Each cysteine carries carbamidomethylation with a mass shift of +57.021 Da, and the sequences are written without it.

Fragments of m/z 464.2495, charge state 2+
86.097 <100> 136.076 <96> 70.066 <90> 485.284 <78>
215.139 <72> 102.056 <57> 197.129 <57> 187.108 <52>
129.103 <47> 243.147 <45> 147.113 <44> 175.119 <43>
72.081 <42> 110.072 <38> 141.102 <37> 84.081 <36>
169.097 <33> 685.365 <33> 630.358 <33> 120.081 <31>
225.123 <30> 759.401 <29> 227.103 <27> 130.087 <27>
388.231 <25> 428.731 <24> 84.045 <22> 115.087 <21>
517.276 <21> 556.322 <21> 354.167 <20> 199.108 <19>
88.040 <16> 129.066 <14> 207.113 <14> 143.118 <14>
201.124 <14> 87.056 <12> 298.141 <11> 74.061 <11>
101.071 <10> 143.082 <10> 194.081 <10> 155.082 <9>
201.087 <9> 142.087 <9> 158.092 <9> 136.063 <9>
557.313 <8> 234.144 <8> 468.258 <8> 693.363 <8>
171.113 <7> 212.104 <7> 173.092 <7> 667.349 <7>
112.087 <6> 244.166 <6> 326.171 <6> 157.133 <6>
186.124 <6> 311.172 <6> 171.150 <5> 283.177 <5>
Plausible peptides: {"APEIEVNR": "95%"}
Theoretical neutral mass: 926.4821 Da
Explained intensity: 36%
Bonds covered: 6 of 7
Protein: Ubiquitin carboxyl-terminal hydrolase 36 (CELE_T22F3.2, H2L010)
Residues: 34-41
Protein's organism: Caenorhabditis elegans
Residues whose order the peaks leave open: V6-N7
Labelled peaks:
- immonium P, 70.066
- immonium V, 72.081
- immonium E-H2O, 84.045
- immonium L/I, 86.097
- immonium N, 87.056
- immonium E, 102.056
- immonium R-NH3, 112.087
- a2, 141.102
- y1-NH3, 158.092
- b2, 169.097
- y1, 175.119
- b3, 298.141
- y3, 388.231
- y7²⁺, 428.731
- y4, 517.276
- y5, 630.358
- y6, 759.401

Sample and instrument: Organisms in this study: Caenorhabditis elegans and Homo sapiens. Digestion enzyme: trypsin. Run on Q Exactive HF, fragmented with HCD.